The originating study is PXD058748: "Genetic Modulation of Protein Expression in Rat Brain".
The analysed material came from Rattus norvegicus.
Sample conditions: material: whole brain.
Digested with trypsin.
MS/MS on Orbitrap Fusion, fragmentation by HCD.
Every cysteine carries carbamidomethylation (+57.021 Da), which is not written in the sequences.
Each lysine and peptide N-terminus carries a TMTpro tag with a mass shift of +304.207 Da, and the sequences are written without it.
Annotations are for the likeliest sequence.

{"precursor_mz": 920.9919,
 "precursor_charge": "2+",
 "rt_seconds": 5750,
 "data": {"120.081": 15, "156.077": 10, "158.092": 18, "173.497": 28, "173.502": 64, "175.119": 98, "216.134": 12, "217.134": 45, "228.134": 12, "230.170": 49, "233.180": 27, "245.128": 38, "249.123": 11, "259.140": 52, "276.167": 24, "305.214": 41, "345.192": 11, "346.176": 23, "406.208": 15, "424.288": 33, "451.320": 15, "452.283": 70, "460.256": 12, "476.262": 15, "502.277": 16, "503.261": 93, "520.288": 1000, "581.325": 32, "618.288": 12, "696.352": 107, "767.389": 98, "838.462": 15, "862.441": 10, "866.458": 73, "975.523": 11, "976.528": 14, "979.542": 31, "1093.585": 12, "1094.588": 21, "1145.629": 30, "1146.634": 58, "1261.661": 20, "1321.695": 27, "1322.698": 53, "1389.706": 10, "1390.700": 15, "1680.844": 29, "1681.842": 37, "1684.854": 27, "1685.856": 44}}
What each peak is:
- imm F, 120.08
- y1-NH3, 158.09
- y1, 175.12
- int PF-CO, 217.13
- int IN, 228.13
- int PF, 245.13
- int FT, 249.12
- y2-NH3, 259.14
- y2, 276.17
- whole tag, 305.21
- int PFT, 346.18
- y3-NH3, 406.21
- a1, 424.29
- b1, 452.28
- y4-H2O, 502.28
- y4-NH3, 503.26
- y4, 520.29
- b2, 581.33
- y5-NH3, 618.29
- b3, 696.35
- b4, 767.39
- a5, 838.46
- y7, 862.44
- b5, 866.46
- y8, 975.52
- y8 isotope, 976.53
- b6, 979.54
- b7, 1093.59
- y10, 1145.63
- b9, 1321.70
- y12, 1389.71
- y12 isotope, 1390.70
Candidate: FEDAVINLDPFTR
Probability correct: 99%
Modified residues: only the fixed ones; Theoretical neutral mass: 1839.9692 Da; Mass error: +0.1 ppm; Backbone bonds with an ion: 10 of 12; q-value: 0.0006; Order not shown by the fragments: L8-D9, P10-F11